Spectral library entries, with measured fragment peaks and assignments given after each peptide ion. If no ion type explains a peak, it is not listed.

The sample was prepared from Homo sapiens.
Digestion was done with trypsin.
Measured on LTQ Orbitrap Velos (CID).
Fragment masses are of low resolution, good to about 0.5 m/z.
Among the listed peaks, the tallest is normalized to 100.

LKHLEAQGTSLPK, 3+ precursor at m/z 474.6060
mz:242.23 int:19 = b2 | mz:244.27 int:31 = y2 | mz:346.86 int:15 = b6(2+) | mz:357.16 int:23 = y3 | mz:401.37 int:24 = y8(2+) | mz:411.04 int:25 = b7(2+) | mz:439.27 int:21 = b8(2+) | mz:444.28 int:29 = y4 |
mz:465.89 int:75 = y9(2+) | mz:468.72 int:100 = precursor-H2O(3+) | mz:533.35 int:30 = b10(2+) | mz:591.03 int:59 = y11(2+) | mz:602.29 int:83 = y6 | mz:692.48 int:17 = b6
Estimated confidence: 0.99

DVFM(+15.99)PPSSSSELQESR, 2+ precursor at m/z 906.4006
mz:362.26 int:3 = b3 | mz:509.39 int:11 = b4 | mz:519.43 int:7 = y4 | mz:603.95 int:4 = y11(2+) | mz:652.44 int:100 = y12(2+) | mz:725.91 int:19 = y13(2+) | mz:790.59 int:5 = b7 | mz:799.42 int:19 = y14(2+) |
mz:848.58 int:12 = y7 | mz:877.59 int:3 = b8 | mz:935.62 int:6 = y8 | mz:1022.76 int:7 = y9 | mz:1023.74 int:4 = y9 iso1 | mz:1206.76 int:6 = y11 | mz:1285.77 int:5 = y12-H2O | mz:1293.74 int:3 = b12 |
mz:1303.71 int:93 = y12 | mz:1304.66 int:41 = y12 iso1
Estimated confidence: 0.99

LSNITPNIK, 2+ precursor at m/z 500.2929
mz:201.22 int:8 = b2 | mz:400.23 int:61 = y7(2+) | mz:428.27 int:32 = b4 | mz:454.33 int:10 = y4-NH3 | mz:471.42 int:38 = y4 | mz:472.41 int:12 = y4 iso1 | mz:491.64 int:83 = precursor-H2O(2+) | mz:511.36 int:11 = b5-H2O |
mz:529.31 int:12 = b5 | mz:572.36 int:100 = y5 | mz:573.41 int:32 = y5 iso1 | mz:685.41 int:25 = y6 | mz:799.56 int:39 = y7 | mz:800.54 int:17 = y7 iso1 | mz:886.66 int:10 = y8
Estimated confidence: 0.99